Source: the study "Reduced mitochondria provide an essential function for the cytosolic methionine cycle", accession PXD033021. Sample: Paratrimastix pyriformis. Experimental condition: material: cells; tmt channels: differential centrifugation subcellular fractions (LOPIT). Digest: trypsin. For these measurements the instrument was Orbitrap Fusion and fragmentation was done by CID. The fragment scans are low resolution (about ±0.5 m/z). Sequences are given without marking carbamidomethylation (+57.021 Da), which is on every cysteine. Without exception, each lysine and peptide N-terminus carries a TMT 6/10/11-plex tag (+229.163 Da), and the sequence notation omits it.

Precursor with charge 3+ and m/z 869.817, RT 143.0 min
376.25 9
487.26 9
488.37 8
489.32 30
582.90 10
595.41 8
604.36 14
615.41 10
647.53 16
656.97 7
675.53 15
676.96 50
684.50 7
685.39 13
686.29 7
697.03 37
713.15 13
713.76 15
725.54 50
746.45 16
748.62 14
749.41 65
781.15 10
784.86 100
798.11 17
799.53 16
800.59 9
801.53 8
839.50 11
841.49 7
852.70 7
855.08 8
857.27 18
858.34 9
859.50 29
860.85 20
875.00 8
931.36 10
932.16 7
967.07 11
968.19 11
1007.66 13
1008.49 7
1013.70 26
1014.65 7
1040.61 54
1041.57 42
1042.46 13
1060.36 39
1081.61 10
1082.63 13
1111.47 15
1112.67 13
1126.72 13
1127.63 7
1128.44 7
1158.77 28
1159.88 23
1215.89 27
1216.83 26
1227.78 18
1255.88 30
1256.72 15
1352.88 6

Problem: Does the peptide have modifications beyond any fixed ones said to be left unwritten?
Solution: Modifications to report: none.

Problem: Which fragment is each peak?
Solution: 376.25 is y1; 489.32 is y2; 604.36 is y3; 675.53 is y4; 746.45 is y5; 859.50 is y6; 1158.77 is y9; 1215.89 is y10; 1352.88 is y11; 676.96 is y11^2+; 798.11 is y13^2+; 487.26 is b3; 615.41 is b4; 799.53 is b6; 1013.70 is b8; 1126.72 is b9; 1255.88 is b10; 697.03 is b11^2+; 725.54 is b12^2+; 875.00 is b15^2+; 967.07 is b17^2+; 1060.36 is b19^2+; 841.49 is y6-H2O; 800.59 is b6 isotope; 1014.65 is b8 isotope; 1127.63 is b9 isotope; 1159.88 is y9 isotope; 1216.83 is y10 isotope; 1256.72 is b10 isotope

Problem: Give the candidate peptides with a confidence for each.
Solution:
* SVAQALVDLEHGPSDLAADLK	99%